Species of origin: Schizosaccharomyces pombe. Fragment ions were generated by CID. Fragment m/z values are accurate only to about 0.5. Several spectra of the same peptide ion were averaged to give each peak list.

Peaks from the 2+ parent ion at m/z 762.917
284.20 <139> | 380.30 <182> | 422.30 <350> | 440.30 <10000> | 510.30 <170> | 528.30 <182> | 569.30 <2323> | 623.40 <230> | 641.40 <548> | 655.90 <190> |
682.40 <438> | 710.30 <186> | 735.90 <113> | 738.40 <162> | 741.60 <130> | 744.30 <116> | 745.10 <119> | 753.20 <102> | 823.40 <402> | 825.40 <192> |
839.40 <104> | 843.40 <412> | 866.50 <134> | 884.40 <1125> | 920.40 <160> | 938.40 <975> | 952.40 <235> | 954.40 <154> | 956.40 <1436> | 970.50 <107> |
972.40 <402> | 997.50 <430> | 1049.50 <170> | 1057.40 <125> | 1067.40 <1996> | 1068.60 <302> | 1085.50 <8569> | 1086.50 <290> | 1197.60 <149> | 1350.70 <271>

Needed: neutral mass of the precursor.
Computed: 1523.819 Da. Method: (m/z − 1.00728) × 2.

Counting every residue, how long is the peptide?
14 amino acid residues.

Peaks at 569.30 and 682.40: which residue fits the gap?
A gap of 113.10 fits leucine or isoleucine (L/I), residue mass 113.08.

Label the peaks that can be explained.
440.30 = y4, 569.30 = y5 +E, 682.40 = y6 +I, 884.40 = y8 +DS, 997.50 = y9 +I, 528.30 = b5, 641.40 = b6 +I, 843.40 = b8 +DS, 956.40 = b9 +I, 1085.50 = b10 +E, 1350.70 = b13 +PPA, 422.30 = y4-H2O, 510.30 = b5-H2O, 623.40 = b6-H2O, 738.40 = b7-H2O, 825.40 = b8-H2O, 938.40 = b9-H2O, 1086.50 = b10 isotope

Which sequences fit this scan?
TLLEAIDSIEPPAR 0.99

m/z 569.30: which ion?
The signal at m/z 569.30 is annotated y5: the last 5 residues (EPPAR), charge 1+.